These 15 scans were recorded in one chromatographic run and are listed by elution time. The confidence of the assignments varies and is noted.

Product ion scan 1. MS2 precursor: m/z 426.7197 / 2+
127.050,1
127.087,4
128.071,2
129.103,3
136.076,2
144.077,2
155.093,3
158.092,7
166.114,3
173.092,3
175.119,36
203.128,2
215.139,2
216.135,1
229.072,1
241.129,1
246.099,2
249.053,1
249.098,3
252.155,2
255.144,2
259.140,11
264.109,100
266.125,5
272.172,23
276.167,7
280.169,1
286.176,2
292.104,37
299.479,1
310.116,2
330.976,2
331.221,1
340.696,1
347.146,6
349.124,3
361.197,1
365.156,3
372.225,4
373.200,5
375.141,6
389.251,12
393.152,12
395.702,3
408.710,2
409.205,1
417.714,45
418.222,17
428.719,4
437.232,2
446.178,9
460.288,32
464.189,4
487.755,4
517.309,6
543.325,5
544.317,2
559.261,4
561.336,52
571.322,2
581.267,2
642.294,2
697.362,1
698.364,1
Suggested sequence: HQLSDPR (0.70)
Interpreted peaks:
precursor-H2O(2+): 417.714
y1: 175.119
y2: 272.172
y1-NH3: 158.092
b2: 266.125
b2-NH3: 249.098
y2-NH3: 255.144
b5: 581.267
y6-H2O: 697.362
b3-H2O: 361.197

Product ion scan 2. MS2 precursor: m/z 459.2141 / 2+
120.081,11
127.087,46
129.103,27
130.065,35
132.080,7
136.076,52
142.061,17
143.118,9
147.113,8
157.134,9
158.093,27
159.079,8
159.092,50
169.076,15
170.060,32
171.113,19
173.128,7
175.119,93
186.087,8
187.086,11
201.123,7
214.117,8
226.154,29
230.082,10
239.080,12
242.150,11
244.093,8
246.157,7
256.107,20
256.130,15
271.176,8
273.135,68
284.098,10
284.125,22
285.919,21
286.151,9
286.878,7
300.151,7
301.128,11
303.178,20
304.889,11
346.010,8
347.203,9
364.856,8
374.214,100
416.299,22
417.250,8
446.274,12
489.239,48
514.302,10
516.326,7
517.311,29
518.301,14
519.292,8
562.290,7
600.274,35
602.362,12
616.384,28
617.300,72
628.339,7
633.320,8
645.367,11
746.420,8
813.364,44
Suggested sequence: NWQDAGAR (0.99)
Interpreted peaks:
y4: 374.214
y1: 175.119
y6: 617.300
a2: 273.135
imm W: 159.092
y5: 489.239
y6-NH3: 600.274
y1-NH3: 158.093
y3: 303.178
b2: 301.128
y3-NH3: 286.151
int(QD): 244.093
y2: 246.157
y6-H2O(2+): 300.151

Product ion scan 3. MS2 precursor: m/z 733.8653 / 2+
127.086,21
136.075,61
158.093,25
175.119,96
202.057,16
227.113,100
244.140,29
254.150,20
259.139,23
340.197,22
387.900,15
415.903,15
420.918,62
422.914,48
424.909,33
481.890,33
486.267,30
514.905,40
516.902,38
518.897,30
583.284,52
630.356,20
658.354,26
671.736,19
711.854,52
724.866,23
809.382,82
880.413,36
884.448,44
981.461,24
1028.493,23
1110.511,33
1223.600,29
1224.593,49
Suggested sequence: SRLETAPEGSYTR (0.99)
Interpreted peaks:
b2-NH3: 227.113
y1: 175.119
y7: 809.382
imm Y: 136.075
y5: 583.284
b8: 884.448
y8: 880.413
y10: 1110.511
b4: 486.267
b2: 244.140
y11: 1223.600
b6: 658.354
y1-NH3: 158.093
y9: 981.461
precursor-H2O(2+): 724.866
y2-NH3: 259.139
b10: 1028.493
b3-NH3: 340.197
a6: 630.356

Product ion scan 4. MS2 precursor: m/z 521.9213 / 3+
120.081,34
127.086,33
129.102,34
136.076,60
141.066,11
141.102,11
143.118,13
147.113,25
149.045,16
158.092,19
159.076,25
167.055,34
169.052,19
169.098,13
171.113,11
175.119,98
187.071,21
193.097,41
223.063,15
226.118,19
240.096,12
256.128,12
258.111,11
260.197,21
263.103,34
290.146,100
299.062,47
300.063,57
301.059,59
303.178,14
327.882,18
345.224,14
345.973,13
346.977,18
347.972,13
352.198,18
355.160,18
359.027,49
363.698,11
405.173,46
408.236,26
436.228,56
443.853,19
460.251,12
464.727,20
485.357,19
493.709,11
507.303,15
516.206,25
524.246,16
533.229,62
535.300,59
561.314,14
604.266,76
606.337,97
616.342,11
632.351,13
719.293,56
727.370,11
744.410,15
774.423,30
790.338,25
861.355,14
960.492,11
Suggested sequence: ANLHVAPAADAQDDR (0.99)
Interpreted peaks:
y2: 290.146
y1: 175.119
b6: 606.337
y5: 604.266
y4: 533.229
b5: 535.300
b4: 436.228
y6: 719.293
y3: 405.173
b8: 774.423
a4: 408.236
int(AD-CO): 159.076
y4-NH3: 516.206
y7: 790.338
int(AD): 187.071
a2: 158.092
int(PAAD): 355.160
b7(2+): 352.198
a5: 507.303
y8: 861.355
int(AP): 169.098
int(VA-CO): 143.118
int(VA): 171.113
b10: 960.492
int(AP-CO): 141.102
y4-H2O(2+): 258.111

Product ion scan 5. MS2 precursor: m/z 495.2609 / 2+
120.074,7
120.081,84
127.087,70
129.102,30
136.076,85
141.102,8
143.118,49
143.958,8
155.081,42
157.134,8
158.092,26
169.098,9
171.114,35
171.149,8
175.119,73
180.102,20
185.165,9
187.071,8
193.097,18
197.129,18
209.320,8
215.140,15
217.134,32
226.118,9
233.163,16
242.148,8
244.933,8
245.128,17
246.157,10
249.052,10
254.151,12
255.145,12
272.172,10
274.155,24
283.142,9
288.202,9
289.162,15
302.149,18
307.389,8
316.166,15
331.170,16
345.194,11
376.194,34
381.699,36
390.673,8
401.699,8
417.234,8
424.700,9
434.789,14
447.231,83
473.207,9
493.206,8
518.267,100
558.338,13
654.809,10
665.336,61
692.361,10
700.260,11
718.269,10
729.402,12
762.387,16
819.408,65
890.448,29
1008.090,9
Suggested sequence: VAGPFAASGGR (0.99)
Interpreted peaks:
y6: 518.267
imm F: 120.081
y5: 447.231
y1: 175.119
int(GP-CO): 127.087
y9: 819.408
y7: 665.336
a2: 143.118
int(GP): 155.081
y8(2+): 381.699
b2: 171.114
y4: 376.194
int(PF-CO): 217.134
y10: 890.448
y1-NH3: 158.092
int(GPF): 302.149
int(PF): 245.128
y8: 762.387
int(PFA): 316.166
y3: 289.162
int(AGP): 226.118
y9-NH3(2+): 401.699

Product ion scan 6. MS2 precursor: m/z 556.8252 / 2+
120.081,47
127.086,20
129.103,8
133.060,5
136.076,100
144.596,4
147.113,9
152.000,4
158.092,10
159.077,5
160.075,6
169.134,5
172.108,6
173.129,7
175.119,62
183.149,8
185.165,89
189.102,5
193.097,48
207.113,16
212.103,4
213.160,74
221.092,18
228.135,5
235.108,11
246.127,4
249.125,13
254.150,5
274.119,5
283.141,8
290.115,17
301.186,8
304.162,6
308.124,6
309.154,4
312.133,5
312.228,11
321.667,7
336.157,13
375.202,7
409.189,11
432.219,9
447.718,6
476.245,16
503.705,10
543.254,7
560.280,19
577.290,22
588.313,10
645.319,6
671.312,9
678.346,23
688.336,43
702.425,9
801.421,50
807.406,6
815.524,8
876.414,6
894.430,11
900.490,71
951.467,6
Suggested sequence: LVVLQQQER (0.99)
Interpreted peaks:
a2: 185.165
b2: 213.160
y7: 900.490
y1: 175.119
y6: 801.421
y5: 688.336
y4: 560.280
y5-NH3(2+): 336.157
b3: 312.228
y1-NH3: 158.092
y5-NH3: 671.312
y3: 432.219
y4-NH3: 543.254
y2: 304.162

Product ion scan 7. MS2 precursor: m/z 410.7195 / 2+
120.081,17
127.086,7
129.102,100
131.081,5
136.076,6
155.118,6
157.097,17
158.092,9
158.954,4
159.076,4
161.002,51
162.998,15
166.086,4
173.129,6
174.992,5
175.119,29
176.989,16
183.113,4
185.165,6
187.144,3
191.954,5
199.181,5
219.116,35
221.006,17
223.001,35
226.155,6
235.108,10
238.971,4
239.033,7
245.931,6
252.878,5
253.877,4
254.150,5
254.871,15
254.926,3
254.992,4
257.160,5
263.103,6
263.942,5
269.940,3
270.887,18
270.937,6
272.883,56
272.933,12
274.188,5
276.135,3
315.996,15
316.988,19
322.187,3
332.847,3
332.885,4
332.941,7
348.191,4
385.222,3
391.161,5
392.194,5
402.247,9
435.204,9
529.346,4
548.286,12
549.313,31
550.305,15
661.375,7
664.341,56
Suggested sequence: GVDFQVR (0.98)
Interpreted peaks:
a2: 129.102
y5: 664.341
y4: 549.313
y1: 175.119
b2: 157.097
imm F: 120.081
y1-NH3: 158.092
y3: 402.247
y2: 274.188
int(DFQ): 391.161
y2-NH3: 257.160
y3-NH3: 385.222

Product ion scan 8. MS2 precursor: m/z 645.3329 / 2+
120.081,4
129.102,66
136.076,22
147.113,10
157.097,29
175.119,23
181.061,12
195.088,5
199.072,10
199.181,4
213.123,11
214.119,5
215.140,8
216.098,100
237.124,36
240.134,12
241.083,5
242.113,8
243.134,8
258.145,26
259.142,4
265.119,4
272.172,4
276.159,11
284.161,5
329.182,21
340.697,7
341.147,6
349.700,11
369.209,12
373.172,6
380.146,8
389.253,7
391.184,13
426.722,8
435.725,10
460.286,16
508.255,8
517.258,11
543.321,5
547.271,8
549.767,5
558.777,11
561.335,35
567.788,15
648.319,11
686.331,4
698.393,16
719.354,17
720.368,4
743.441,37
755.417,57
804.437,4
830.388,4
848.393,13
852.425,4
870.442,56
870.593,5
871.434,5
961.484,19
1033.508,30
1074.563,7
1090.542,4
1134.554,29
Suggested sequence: SQILEATGVDEK (0.99)
Interpreted peaks:
b2: 216.098
y1-H2O: 129.102
y2-H2O: 258.145
b3: 329.182
y9: 961.484
y7: 719.354
y3: 391.184
y8: 848.393
y6: 648.319
y2: 276.159
y1: 147.113
b2-NH3: 199.072
y5: 547.271
y10: 1074.563
y3-H2O: 373.172
y8-H2O: 830.388

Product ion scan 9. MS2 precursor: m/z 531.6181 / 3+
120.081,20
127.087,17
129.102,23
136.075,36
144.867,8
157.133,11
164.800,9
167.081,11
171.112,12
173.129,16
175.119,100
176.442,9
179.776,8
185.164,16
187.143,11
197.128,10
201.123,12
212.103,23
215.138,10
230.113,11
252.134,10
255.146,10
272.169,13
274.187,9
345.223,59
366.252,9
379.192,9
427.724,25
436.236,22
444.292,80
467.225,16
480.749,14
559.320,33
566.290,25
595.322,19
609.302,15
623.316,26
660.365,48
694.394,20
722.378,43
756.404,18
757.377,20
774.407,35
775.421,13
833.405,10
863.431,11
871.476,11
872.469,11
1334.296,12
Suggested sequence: LSEHVGVPNTDVAVR (0.99)
Interpreted peaks:
y1: 175.119
y4: 444.292
y3: 345.223
y6: 660.365
b7: 722.378
y7: 774.407
y5: 559.320
b6: 623.316
y8-NH3(2+): 427.724
b5: 566.290
int(PN): 212.103
y8(2+): 436.236
y7-NH3: 757.377
a6: 595.322
y7-H2O: 756.404
a2: 173.129
b4: 467.225
b2: 201.123
int(VA): 171.112
int(VP): 197.128
y2: 274.187
y7-NH3(2+): 379.192

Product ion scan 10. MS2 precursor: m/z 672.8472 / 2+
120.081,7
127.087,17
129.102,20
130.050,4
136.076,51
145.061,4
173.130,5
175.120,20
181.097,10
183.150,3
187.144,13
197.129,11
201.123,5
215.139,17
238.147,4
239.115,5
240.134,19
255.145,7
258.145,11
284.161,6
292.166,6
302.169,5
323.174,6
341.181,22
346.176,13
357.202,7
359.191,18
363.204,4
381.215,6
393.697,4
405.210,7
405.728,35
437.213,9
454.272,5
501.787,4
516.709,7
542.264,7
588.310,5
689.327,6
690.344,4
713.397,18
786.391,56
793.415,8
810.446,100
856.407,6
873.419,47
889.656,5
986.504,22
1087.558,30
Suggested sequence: GSITLSPFHTER (0.99)
Interpreted peaks:
y6: 786.391
y7: 873.419
y9: 1087.558
y8: 986.504
b4-H2O: 341.181
y1: 175.120
b3-H2O: 240.134
b4: 359.191
int(IT): 215.139
int(IT-CO): 187.144
b3: 258.145
int(IT-H2O): 197.129
y7(2+): 437.213
y3: 405.210
imm F: 120.081
y4: 542.264
y5: 689.327
y7-NH3: 856.407
int(SIT-H2O): 284.161
b5-H2O: 454.272
int(SI): 201.123
int(SIT): 302.169
int(SI-CO): 173.130
int(HT): 239.115
b2: 145.061
y6(2+): 393.697

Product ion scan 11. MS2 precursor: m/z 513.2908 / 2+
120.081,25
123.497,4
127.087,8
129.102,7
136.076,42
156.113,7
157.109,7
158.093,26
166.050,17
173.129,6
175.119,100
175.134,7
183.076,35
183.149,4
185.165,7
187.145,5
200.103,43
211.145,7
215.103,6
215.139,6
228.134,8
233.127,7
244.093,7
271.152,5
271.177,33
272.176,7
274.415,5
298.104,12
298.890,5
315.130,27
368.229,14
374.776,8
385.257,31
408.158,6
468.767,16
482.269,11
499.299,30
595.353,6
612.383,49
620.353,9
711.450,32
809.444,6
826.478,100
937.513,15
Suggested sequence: AQDVLNPLR (0.99)
Interpreted peaks:
y1: 175.119
y7: 826.478
y5: 612.383
b2: 200.103
b2-NH3: 183.076
y2-NH3: 271.177
y6: 711.450
y3: 385.257
y4: 499.299
b3: 315.130
y1-NH3: 158.093
y8-H2O(2+): 468.767
y8-NH3: 937.513
y3-NH3: 368.229
b3-NH3: 298.104
y4-NH3: 482.269
int(LN): 228.134
y1-H2O: 157.109
int(PL): 211.145
int(QD): 244.093
y7-NH3: 809.444
int(DV): 215.103
y5-NH3: 595.353
int(PL-CO): 183.149

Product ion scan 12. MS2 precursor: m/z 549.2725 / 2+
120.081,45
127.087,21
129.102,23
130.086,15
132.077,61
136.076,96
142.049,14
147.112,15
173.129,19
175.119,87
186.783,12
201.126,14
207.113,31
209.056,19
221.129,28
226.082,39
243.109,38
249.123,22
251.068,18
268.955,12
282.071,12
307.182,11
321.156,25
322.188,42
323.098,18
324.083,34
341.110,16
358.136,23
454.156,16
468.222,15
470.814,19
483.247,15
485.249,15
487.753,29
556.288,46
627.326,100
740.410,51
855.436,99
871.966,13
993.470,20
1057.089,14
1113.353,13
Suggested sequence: NQDIAAFYR (0.99)
Interpreted peaks:
y5: 627.326
y7: 855.436
imm Y: 136.076
y1: 175.119
y6: 740.410
y4: 556.288
imm F: 120.081
b2-NH3: 226.082
b2: 243.109
y2-NH3: 321.156
b3: 358.136
b3-NH3: 341.110
y3: 485.249
y3-NH3: 468.222
y8-H2O(2+): 483.247

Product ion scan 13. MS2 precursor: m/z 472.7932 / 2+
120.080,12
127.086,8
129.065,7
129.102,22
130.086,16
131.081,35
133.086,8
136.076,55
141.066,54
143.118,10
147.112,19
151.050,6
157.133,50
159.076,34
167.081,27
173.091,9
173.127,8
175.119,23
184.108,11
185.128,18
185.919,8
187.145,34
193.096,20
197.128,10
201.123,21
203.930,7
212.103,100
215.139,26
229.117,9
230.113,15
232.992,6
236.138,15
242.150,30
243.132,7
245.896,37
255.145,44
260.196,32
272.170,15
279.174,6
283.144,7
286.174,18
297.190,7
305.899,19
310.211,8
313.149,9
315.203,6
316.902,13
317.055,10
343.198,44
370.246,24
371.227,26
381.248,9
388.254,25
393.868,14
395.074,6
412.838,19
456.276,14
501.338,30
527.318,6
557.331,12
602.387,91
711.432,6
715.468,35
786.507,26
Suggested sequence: GTAITLQLK (0.99)
Interpreted peaks:
b3-H2O: 212.103
y5: 602.387
b2-H2O: 141.066
int(AI-CO): 157.133
b4: 343.198
y6: 715.468
a2: 131.081
b2: 159.076
int(IT-CO): 187.145
y2: 260.196
int(LQ): 242.150
y4: 501.338
y7: 786.507
int(IT): 215.139
y3-NH3: 371.227
y3: 388.254
y3-H2O: 370.246
y1-H2O: 129.102
y1: 147.112
int(AI): 185.128
int(TAI): 286.174
y1-NH3: 130.086
b3: 230.113
b6: 557.331
int(IT-H2O): 197.128
int(TA): 173.091
a4: 315.203

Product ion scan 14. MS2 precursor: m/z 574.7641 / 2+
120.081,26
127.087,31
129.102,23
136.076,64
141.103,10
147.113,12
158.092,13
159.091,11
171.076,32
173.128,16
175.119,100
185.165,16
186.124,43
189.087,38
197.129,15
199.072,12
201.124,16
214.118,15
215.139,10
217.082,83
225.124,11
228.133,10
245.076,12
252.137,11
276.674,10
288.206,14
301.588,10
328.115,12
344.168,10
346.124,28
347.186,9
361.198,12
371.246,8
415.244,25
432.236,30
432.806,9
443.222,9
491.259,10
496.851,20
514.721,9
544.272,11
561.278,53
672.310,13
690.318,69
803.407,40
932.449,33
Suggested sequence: TDELEEAWR (0.99)
Interpreted peaks:
y1: 175.119
b2: 217.082
y5: 690.318
y4: 561.278
y6: 803.407
a2: 189.087
y7: 932.449
y3: 432.236
b3: 346.124
y5-H2O: 672.310
y1-NH3: 158.092
int(DE): 245.076
b2-H2O: 199.072
b3-H2O: 328.115
y2: 361.198
imm W: 159.091
y2-NH3: 344.168

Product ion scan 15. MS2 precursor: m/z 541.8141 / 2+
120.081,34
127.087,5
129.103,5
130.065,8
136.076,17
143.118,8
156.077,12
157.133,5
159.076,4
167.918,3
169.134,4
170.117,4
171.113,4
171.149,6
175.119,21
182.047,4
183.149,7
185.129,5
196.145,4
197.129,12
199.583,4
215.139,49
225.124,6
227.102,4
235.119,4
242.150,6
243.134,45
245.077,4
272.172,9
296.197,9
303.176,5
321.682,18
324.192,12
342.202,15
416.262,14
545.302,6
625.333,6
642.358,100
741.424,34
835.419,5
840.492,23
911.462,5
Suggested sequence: ELVVPELQR (0.99)
Interpreted peaks:
y5: 642.358
a2: 215.139
b2: 243.134
y6: 741.424
y7: 840.492
y1: 175.119
y5(2+): 321.682
b3: 342.202
y3: 416.262
int(VP): 197.129
b3-H2O: 324.192
int(VVP): 296.197
y4: 545.302
y5-NH3: 625.333
b2-H2O: 225.124
int(LQ): 242.150
y2: 303.176
int(VP-CO): 169.134
int(PE): 227.102

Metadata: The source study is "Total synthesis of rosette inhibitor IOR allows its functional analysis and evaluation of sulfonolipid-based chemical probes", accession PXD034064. The digestion used trypsin.